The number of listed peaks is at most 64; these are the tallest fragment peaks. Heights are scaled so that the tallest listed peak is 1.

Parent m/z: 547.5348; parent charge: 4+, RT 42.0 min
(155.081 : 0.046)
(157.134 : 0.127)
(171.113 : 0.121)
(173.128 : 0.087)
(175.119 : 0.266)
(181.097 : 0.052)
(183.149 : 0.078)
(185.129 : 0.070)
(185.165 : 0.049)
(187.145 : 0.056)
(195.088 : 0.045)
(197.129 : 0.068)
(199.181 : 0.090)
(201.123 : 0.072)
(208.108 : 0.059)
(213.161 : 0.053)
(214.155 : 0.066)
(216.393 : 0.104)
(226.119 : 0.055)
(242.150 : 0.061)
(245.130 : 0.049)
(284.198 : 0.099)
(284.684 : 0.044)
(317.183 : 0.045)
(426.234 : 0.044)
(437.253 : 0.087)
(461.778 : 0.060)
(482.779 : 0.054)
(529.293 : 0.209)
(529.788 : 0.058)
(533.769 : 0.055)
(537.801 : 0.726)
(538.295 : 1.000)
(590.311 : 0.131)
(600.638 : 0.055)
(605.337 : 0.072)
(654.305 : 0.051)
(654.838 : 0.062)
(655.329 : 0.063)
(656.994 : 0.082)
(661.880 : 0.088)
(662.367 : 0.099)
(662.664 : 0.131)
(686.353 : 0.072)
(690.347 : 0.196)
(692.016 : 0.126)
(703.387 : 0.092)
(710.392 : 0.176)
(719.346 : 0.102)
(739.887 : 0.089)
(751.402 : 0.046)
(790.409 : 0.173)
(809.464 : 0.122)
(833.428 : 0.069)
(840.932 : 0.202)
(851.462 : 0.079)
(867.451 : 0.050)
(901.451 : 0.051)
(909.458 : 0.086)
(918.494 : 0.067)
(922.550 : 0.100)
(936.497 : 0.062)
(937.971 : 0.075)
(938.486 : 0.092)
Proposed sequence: LAQGHTTVAELTQREDVYR (confidence 0.99)
Modifications: none; Formula: C93H151N29O32; Precursor mass error: +1.0 ppm; Matched intensity: 25%; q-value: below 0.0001; Organism: Mus musculus; Order not fixed by the main ion series: T12-D16, V17-Y18
Ion assignments:
175.119  y1
437.253  y3
533.769  y8++
590.311  y9++
654.838  y10++
690.347  y11++
739.887  y12++
790.409  y13++
840.932  y14++
909.458  y15++
937.971  y16++
692.016  y18+++
185.129  b2
245.130  b5-H2O++
157.134  a2

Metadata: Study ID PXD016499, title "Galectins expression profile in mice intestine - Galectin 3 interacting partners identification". Taxon: Mus musculus. Digested with trypsin. Fragmentation by HCD.